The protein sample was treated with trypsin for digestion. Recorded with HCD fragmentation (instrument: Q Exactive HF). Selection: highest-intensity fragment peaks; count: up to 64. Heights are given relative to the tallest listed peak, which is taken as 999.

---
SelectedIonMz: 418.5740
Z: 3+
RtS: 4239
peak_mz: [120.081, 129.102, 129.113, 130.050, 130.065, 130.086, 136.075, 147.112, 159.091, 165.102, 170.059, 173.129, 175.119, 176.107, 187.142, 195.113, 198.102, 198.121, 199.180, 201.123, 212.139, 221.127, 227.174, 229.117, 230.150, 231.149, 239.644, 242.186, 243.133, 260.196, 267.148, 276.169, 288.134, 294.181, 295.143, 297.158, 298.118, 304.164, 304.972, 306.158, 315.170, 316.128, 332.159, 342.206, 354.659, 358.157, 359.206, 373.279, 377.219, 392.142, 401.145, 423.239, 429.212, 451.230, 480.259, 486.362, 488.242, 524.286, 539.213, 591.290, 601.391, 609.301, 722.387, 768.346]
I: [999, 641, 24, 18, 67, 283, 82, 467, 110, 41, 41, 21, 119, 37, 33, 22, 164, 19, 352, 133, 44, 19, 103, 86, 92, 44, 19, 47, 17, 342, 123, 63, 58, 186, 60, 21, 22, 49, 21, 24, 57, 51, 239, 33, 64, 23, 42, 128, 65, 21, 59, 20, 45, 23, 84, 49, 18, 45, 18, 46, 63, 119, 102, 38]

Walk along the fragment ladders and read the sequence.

The 3+ precursor ion, m/z 418.5740, has neutral mass 1252.700 Da.

y series read C-terminus first; origin at water plus a proton (19.018):
y1 147.112: +128.094 = K
y2 260.196: +113.084 = L/I
y3 373.279: +113.083 = L/I
y4 486.362: +113.083 = L/I
y5 601.391: +115.029 = D
Difference between MH+ and the last y ion: 652.32 = residues not identified by this step

From a start of one proton (1.007), the b ions read from the N-terminal end:
b2 230.150: +229.143 = maybe K + T; order not shown
b3 377.219: +147.069 = F
b4 524.286: +147.067 = F
b6 768.346: +244.060 = maybe D + E; order not shown

Across the two ladders, b 524.286 to the complement of y 601.391: 129.04 = E

Putting the steps together: {229.143}FFEDLLLK. This is not a full sequence. I and L are not distinguished.

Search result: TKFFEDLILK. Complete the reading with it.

229.143 = TK (calculated 229.143)
Peptide mass: 1252.707 Da (calculated).

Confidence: 99%
Assigned peaks: immonium F 120.081; y1-H2O 129.102; y1-NH3 130.086; y1 147.112; y3^2+ 187.142; int(LI-CO) 199.180; int(DL-CO) 201.123; b2-H2O 212.139; int(LI) 227.174; int(DL) 229.117; b2 230.150; y2-H2O 242.186; y2 260.196; int(FF-CO) 267.148; int(KF) 276.169; int(FF) 295.143; int(EDL) 358.157; b3-H2O 359.206; y3 373.279; b3 377.219; int(FED) 392.142; int(KFF) 423.239; y4 486.362; b4 524.286; int(FFED) 539.213; y5 601.391; b6 768.346